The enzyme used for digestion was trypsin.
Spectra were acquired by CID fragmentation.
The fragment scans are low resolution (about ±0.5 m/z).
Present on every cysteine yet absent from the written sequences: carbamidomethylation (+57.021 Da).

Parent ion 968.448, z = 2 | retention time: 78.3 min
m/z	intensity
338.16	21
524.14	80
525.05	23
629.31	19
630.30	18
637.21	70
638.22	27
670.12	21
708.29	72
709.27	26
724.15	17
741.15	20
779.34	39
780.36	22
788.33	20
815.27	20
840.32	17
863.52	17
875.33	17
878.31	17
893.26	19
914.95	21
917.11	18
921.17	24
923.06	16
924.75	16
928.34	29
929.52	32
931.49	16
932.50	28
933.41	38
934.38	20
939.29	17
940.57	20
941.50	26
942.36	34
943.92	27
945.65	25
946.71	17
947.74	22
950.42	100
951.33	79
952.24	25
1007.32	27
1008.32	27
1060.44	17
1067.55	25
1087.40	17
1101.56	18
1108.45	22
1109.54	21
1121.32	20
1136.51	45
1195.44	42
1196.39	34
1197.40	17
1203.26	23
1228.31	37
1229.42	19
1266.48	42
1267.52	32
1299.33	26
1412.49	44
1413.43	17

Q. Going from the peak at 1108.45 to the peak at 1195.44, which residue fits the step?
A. Here the gap is 86.99, a match for serine (S) with its residue mass of 87.03.

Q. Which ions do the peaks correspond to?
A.
  338.16 y2 +YR
  524.14 y3 +W
  637.21 y4 +L
  708.29 y5 +A
  779.34 y6 +A
  1007.32 y8 +DL
  1108.45 y9 +T
  1195.44 y10 +S
  1266.48 y11 +A
  670.12 b6
  741.15 b7 +A
  1228.31 b12
  1299.33 b13 +A
  1412.49 b14 +L
  875.33 y7-17
  724.15 b7-17
  525.05 y3+i
  638.22 y4+i
  709.27 y5+i
  780.36 y6+i
  1196.39 y10+i
  1229.42 b12+i
  1267.52 y11+i
  1413.43 b14+i

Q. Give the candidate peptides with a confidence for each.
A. DGGYNYASTDLAALWYR [99%]

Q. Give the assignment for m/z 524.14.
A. The peak at m/z 524.14 is assigned to y3, which represents the last 3 residues (WYR), charge 1+.